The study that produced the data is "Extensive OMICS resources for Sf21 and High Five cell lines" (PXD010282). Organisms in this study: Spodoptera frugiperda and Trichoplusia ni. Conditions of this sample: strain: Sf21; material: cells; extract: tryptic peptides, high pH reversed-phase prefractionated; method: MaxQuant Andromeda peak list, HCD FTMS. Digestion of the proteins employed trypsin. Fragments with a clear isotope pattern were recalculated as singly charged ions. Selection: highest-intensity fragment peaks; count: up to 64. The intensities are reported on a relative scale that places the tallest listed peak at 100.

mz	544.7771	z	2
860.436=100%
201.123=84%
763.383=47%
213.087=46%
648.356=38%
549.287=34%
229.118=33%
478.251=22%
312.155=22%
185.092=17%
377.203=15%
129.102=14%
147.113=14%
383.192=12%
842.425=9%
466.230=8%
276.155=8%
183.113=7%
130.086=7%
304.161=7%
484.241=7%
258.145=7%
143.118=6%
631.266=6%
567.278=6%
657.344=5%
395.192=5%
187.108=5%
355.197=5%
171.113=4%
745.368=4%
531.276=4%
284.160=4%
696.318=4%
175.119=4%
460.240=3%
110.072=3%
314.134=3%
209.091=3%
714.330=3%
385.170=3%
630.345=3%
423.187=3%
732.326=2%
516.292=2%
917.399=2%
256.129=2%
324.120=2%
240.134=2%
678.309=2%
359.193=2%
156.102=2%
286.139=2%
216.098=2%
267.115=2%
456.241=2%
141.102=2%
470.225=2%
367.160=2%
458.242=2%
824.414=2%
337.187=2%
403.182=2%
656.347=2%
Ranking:
  VEPDVATTEK | secure, 99%
Modified residues: none
Monoisotopic mass: 1087.5397 Da
Intensity explained: 83%
Cleavages seen: 8 of 9
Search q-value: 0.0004
Order not fixed by the main ion series: V1-E2
Fragment assignments:
m/z 147.113: y1
m/z 276.155: y2
m/z 377.203: y3
m/z 478.251: y4
m/z 549.287: y5
m/z 648.356: y6
m/z 763.383: y7
m/z 860.436: y8
m/z 229.118: b2
m/z 129.102: y1-H2O
m/z 130.086: y1-NH3
m/z 258.145: y2-H2O
m/z 359.193: y3-H2O
m/z 460.240: y4-H2O
m/z 531.276: y5-H2O
m/z 630.345: y6-H2O
m/z 745.368: y7-H2O
m/z 842.425: y8-H2O
m/z 423.187: b4-H2O
m/z 201.123: a2
m/z 143.118: internal VA-CO
m/z 171.113: internal VA
m/z 185.092: internal PD-CO
m/z 213.087: internal PD
m/z 286.139: internal DVA
m/z 312.155: internal PDV
m/z 383.192: internal PDVA
m/z 403.182: internal ATTE
m/z 484.241: internal PDVAT